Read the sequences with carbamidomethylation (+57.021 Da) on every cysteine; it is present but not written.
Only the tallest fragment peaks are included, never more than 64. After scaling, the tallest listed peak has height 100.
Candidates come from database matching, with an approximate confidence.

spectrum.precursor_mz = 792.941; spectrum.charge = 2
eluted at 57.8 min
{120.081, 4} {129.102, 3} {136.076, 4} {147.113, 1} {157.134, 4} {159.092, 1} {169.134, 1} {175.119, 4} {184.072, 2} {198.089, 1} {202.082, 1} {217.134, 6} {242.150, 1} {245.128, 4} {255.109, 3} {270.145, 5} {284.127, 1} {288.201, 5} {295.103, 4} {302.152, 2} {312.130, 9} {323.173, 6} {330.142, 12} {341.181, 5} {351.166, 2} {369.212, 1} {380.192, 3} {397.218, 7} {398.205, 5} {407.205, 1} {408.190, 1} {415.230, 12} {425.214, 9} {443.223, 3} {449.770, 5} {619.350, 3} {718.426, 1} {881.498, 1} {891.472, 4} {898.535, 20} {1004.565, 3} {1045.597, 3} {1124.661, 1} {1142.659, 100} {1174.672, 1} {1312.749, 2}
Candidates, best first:
1) GGSAGIPFPGTIIEIR (65%)
2) GGSAGLPFPGTIIEIR (35%)
The sequence fits with Ile and with Leu.
Observed mass: 1583.867 Da
Assignments, assuming the first: 120.081 immonium F, 175.119 y1, 184.072 b3-H2O, 202.082 b3, 217.134 int(PF-CO), 242.150 int(AGI), 245.128 int(PF), 255.109 b4-H2O, 288.201 y2, 302.152 int(FPG), 312.130 b5-H2O, 330.142 b5, 369.212 int(PGTI), 415.230 a6, 425.214 b6-H2O, 443.223 b6, 449.770 y8++, 881.498 y8-NH3, 898.535 y8, 1045.597 y9, 1124.661 y10-H2O, 1142.659 y10, 1312.749 y12

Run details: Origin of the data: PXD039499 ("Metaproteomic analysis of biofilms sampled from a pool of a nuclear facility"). Conditions of this sample: organism: biofilm bacterial community (Sphingomonas, Caulobacter, Acidovorax); material: biofilm scraped from pool wall; setting: storage pool for radioactive materials in a nuclear facility. The protease used was trypsin. Instrument | Q Exactive HF.